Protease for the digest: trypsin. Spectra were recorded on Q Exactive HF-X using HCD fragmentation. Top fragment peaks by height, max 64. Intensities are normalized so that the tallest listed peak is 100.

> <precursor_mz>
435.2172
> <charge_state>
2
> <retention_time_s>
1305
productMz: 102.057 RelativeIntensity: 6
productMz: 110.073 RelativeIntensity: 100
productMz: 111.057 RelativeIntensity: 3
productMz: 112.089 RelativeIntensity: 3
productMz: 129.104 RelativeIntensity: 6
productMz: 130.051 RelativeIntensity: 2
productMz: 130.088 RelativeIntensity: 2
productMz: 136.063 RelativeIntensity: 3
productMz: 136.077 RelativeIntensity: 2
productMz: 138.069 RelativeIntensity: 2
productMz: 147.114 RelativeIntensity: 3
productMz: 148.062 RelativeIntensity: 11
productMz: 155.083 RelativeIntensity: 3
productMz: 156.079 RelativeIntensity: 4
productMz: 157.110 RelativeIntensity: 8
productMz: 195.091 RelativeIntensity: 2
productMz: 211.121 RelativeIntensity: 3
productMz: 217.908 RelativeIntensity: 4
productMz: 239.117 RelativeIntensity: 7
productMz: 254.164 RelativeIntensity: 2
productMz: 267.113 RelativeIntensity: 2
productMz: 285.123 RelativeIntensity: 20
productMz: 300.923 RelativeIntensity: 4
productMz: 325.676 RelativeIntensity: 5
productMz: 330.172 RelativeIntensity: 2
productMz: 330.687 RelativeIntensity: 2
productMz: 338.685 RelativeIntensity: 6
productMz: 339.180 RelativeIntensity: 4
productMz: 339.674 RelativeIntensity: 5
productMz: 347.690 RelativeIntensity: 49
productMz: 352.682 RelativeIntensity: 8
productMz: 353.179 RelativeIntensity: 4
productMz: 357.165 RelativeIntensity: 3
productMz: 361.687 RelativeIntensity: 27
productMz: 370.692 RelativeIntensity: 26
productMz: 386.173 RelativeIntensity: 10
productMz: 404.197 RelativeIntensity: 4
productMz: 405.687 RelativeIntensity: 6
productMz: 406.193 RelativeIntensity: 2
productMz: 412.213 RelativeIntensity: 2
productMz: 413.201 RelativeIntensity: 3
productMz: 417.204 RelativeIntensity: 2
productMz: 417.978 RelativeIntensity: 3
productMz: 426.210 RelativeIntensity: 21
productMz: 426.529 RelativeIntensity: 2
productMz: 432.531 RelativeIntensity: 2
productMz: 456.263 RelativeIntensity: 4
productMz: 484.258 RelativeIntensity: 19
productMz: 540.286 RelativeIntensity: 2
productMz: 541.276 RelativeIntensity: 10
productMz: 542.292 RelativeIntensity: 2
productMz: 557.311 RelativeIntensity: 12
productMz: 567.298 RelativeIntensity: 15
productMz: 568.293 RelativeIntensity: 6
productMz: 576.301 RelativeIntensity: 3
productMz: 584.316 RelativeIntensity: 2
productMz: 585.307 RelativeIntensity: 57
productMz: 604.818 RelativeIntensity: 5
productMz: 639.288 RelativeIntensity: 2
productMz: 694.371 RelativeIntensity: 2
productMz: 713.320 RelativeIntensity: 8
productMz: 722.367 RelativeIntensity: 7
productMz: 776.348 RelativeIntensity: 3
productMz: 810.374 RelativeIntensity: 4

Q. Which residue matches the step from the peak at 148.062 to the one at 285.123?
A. A difference of 137.061 is observed; it matches histidine (H), residue mass 137.059.

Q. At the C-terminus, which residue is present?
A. Glutamate, written E.

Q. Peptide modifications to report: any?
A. No modification to report.

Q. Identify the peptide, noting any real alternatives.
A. RPTETHE
Chance of being right: 95%

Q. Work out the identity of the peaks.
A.
- 110.073: H immonium
- 585.307: b5
- 361.687: b6²⁺
- 426.210: prec-H2O²⁺
- 285.123: y2
- 484.258: b4
- 567.298: b5-H2O
- 557.311: a5
- 148.062: y1
- 386.173: y3
- 352.682: b6-H2O²⁺
- 713.320: y6
- 722.367: b6
- 239.117: TH internal
- 102.057: E immonium
- 456.263: a4
- 112.089: R-NH3 immonium
- 211.121: TH-CO internal
- 357.165: y6²⁺
- 130.051: y1-H2O
- 254.164: b2
- 694.371: a6
- 267.113: y2-H2O

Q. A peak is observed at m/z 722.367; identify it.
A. The peak at m/z 722.367 is b6: the first 6 residues (RPTETH), charge 1+.